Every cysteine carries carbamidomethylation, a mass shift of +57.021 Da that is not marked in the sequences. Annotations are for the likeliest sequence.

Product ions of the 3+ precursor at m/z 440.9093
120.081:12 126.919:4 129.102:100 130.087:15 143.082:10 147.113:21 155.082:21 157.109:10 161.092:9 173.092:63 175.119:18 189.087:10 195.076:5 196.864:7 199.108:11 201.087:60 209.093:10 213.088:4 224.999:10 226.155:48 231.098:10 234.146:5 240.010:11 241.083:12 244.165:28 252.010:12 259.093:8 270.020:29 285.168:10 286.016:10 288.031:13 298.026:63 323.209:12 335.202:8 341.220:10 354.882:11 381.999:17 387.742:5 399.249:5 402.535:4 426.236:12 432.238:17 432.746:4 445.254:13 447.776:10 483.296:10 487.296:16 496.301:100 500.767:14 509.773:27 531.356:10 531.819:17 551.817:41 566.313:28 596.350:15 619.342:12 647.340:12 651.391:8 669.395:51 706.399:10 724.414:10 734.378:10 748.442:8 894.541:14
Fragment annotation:
147.11  y1 +K
244.17  y2 +P
669.40  y6
335.20  y6 2+
399.25  y7 2+ +K
894.54  y8 +P
447.78  y8 2+
496.30  y9 2+ +P
201.09  b2 +AE
129.10  y1-H2O
130.09  y1-NH3
226.16  y2-H2O
483.30  y4-H2O
651.39  y6-H2O
487.30  y9-H2O 2+
551.82  y10-H2O 2+
173.09  a2
323.21  int. PPK
426.24  int. KPAE
Peptide: AEEPPKPAEKPK
How sure: 0.99
Formula: C59H97N15O19 | Theoretical neutral mass: 1319.7085 Da | Precursor error: -1.8 ppm | Explained intensity: 52% | Bond coverage: 7 of 11 | Cleavage: one end was not made by the enzyme | Order not shown by the fragments: A1-E2, P7-K10

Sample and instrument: Peptides were produced with trypsin as the protease. The spectra were recorded with HCD fragmentation.